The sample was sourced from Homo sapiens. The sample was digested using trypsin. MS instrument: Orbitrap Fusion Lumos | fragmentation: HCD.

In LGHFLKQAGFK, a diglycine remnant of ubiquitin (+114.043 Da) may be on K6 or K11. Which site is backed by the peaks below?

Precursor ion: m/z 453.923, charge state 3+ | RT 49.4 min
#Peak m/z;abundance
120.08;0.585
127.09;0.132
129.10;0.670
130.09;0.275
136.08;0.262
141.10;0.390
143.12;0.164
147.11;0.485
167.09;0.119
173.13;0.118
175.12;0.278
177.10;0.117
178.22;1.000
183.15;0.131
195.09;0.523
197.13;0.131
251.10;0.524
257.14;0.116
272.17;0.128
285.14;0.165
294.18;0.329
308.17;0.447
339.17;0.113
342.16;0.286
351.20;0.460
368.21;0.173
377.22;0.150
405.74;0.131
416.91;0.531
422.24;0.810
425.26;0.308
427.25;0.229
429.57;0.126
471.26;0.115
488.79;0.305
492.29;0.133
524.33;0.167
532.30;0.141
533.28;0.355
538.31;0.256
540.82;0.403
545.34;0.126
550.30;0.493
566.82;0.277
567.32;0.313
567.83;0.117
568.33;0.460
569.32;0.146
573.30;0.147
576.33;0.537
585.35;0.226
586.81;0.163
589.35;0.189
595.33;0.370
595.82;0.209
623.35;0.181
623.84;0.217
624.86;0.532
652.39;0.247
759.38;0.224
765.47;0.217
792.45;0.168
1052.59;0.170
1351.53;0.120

With the modification at K6, the peptide reads LGHFLK[+114.0429]QAGFK. Take y1 at 147.11, y3 at 351.20 and y4 at 422.24: this evidence fits K6 and not K11.

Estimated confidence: high
Assignments: 422.24 y4, 129.10 y1-H2O, 120.08 immonium F, 550.30 y5, 147.11 y1, 568.33 b5, 351.20 y3, 308.17 b3, 595.33 y9++, 533.28 y5-NH3, 294.18 y2, 342.16 int(GHF), 130.09 y1-NH3, 623.84 y10++, 1052.59 y8, 792.45 y6, 143.12 a2, 586.81 y9-NH3++, 405.74 b6++